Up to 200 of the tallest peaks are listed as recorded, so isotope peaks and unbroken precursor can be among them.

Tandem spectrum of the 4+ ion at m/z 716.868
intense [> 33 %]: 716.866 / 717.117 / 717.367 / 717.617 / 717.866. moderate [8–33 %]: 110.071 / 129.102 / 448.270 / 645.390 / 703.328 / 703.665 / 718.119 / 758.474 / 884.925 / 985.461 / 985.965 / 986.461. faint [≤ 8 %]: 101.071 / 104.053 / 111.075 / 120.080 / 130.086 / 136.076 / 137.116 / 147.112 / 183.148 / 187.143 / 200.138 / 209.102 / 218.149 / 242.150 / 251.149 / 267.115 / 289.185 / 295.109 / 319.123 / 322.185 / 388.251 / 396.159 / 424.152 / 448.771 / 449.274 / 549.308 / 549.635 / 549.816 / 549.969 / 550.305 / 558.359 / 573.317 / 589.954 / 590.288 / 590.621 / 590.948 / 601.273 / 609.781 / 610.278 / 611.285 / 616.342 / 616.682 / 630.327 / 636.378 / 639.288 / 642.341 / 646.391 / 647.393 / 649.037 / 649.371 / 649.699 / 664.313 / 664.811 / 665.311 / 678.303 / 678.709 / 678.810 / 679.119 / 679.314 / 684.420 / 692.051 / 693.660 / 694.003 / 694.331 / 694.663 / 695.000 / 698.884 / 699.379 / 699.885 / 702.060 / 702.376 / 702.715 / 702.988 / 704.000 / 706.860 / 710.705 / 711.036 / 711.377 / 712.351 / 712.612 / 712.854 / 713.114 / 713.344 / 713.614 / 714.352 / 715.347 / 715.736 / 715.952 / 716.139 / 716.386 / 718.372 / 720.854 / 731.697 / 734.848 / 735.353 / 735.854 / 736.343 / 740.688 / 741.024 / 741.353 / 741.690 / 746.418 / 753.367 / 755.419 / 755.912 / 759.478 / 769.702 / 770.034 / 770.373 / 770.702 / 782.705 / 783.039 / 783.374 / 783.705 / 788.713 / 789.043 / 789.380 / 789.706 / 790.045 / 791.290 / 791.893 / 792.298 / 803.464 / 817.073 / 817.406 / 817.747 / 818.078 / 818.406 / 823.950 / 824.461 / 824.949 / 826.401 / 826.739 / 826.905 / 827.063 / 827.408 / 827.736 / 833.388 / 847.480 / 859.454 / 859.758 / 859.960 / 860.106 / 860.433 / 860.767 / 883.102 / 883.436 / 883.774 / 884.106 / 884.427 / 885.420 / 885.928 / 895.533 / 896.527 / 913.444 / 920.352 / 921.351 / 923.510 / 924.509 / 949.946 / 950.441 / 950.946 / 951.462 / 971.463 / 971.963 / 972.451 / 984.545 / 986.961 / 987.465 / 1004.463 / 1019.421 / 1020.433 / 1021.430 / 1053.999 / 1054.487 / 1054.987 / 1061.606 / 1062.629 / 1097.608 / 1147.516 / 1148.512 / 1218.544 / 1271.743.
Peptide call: MREVC(+57.02)DEVKAHLLADMAHISGLVAAK (confidence 99%)
Modified residues: carbamidomethylation on C5 | Molecular formula: C122H206N36O37S3 | Bonds covered: 20 of 25 | Stretches of unproven order: M1-E3, V4-D6, A14-D15
Assigned peaks:
104.053  immonium M
110.071  immonium H
111.075  immonium H 13C
129.102  y1-H2O+
130.086  y1-NH3+
147.112  y1+
200.138  y2-H2O+
209.102  b3++
218.149  y2+
242.150  int(VAA)
251.149  int(HL)
289.185  y3+
322.185  int(AHL)
388.251  y4+
396.159  b6++
448.270  y9++
448.771  y9++ 13C
449.274  y9++ 13C2
549.308  y11++
549.635  y16+++
549.969  y16+++ 13C
550.305  y16+++ 13C2
558.359  y6+
573.317  y17+++
589.954  b15+++
590.288  b15+++ 13C
590.621  b15+++ 13C2
601.273  b10-NH3++
609.781  b10++
610.278  b10++ 13C
642.341  y13++
645.390  y7+
646.391  y7+ 13C
647.393  y7+ 13C2
649.037  y19+++
649.371  y19+++ 13C
678.303  b11++
678.810  b11++ 13C
679.314  b11++ 13C2
692.051  y20+++
698.884  y14++
702.988  b18+++
703.328  b18+++ 13C
703.665  b18+++ 13C2
704.000  b18+++ 13C3
712.612  parent-NH3++++
716.866  parent++++
717.117  parent++++ 13C
717.367  parent++++ 13C2
717.617  parent++++ 13C3
734.848  b12++
735.353  b12++ 13C
735.854  b12++ 13C2
740.688  b19+++
741.024  b19+++ 13C
741.353  b19+++ 13C2
741.690  b19+++ 13C3
746.418  y15-H2O++
755.419  y15++
758.474  y8+
759.478  y8+ 13C
769.702  b20+++
770.034  b20+++ 13C
770.373  b20+++ 13C2
770.702  b20+++ 13C3
788.713  b21+++
789.043  b21+++ 13C
789.380  b21+++ 13C2
823.950  y16++
826.401  b22+++
826.739  b22+++ 13C
883.102  b24+++
884.427  b15++
884.925  b15++ 13C
885.420  b15++ 13C2
885.928  b15++ 13C3
895.533  y9+
920.352  b7+
921.351  b7+ 13C
923.510  y18++
949.946  b16++
950.441  b16++ 13C
950.946  b16++ 13C2
985.461  b17++
985.965  b17++ 13C
986.461  b17++ 13C2
986.961  b17++ 13C3
1019.421  b8+
1020.433  b8+ 13C
1021.430  b8+ 13C2
1053.999  b18++
1097.608  y11+
1147.516  b9+
1148.512  b9+ 13C
1218.544  b10+

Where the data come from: Origin (species): Homo sapiens. The digestion used trypsin. The spectra were recorded with HCD fragmentation.